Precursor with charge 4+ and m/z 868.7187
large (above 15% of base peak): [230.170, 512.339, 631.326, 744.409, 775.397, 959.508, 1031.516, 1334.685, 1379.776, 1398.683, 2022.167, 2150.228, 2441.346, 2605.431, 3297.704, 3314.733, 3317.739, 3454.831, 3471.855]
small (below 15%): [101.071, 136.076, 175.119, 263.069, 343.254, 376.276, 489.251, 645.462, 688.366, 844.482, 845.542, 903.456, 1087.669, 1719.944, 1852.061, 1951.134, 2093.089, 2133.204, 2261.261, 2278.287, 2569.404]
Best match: [TMT6plex]-IC[Carbamidomethyl]ANSQQYQQAVK[TMT6plex]DYELEAEK[TMT6plex]LR
Posterior probability: 99%
Explained intensity: 53%; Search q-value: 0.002; From protein: Periplakin (PPL, O60437); Protein positions: 787-809; Species: Homo sapiens; Observed mass: 3470.846 Da
Assigned peaks: {"101.071": "Imm-Q", "136.076": "Imm-Y", "175.119": "y1", "230.170": "tag ion", "343.254": "b1", "645.462": "y3", "688.366": "b4", "775.397": "b5", "845.542": "y5", "903.456": "b6", "1031.516": "b7", "1087.669": "y7", "1379.776": "y9", "1852.061": "y11", "1951.134": "y12", "2022.167": "y13", "2093.089": "b14", "2133.204": "y14-NH3", "2150.228": "y14", "2261.261": "y15-NH3", "2278.287": "y15", "2441.346": "y16", "2569.404": "y17", "3471.855": "p"}

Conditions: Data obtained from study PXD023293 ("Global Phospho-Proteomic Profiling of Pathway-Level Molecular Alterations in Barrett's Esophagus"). Origin (species): Homo sapiens. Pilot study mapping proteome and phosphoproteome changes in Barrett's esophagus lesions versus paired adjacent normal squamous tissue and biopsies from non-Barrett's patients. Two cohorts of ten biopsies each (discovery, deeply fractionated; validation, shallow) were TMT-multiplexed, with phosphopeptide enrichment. The sample: material: esophageal biopsy; multiplexed: Barrett's esophagus, paired adjacent normal and non-Barrett's control biopsies. Cleaved with trypsin. The mass spectrometer used for acquisition was Q Exactive HF-X. Where isotope peaks gave a fragment's charge, it was converted to its singly charged m/z.